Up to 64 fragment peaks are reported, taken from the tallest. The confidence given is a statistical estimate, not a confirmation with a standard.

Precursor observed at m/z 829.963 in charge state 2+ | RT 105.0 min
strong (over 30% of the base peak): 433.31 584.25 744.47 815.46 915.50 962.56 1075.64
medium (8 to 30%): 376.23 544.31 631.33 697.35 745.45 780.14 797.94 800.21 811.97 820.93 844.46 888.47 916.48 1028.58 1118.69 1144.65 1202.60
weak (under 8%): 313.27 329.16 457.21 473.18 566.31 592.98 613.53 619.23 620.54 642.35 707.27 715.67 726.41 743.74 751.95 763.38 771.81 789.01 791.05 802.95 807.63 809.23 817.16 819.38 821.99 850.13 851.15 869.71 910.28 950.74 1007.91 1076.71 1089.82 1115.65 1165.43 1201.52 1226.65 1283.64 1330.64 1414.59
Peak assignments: y1 = 376.23, y2 = 433.31, y3 = 584.25, y4 = 697.35, y5 = 844.46, y6 = 915.50, y7 = 1028.58, y8 = 1115.65, y9 = 1202.60, y10 = 1330.64, b1 = 329.16, b2 = 457.21, b3 = 544.31, b4 = 631.33, b5 = 744.47, b6 = 815.46, b7 = 962.56, b8 = 1075.64, b9 = 1226.65, b10 = 1283.64, y3-H2O = 566.31, b5-H2O = 726.41, parent-H2O 2+ = 820.93, b5 iso1 = 745.45, y6 iso1 = 916.48, b8 iso1 = 1076.71
Assignment: (tmt)-VQSSIAFLC(triox)GK(tmt) (highly likely, 90%)
Mods: a TMT 6/10/11-plex tag on the N-terminus, trioxidation on C9 and a TMT 6/10/11-plex tag on K11
Chemical formula: C67[13C]8H125N15[15N]2O22S
Monoisotopic mass: 1657.9115 Da
Explained intensity: 71%
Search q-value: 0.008
Precursor neutral mass: 1657.911 Da
Order not shown by the fragments: none

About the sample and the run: The sample comes from Homo sapiens. Conditions of this sample: fraction: 18. Protein cleavage by trypsin. MS instrument: Orbitrap Fusion Lumos | fragmentation: CID. The fragment scans are low resolution (about ±0.5 m/z).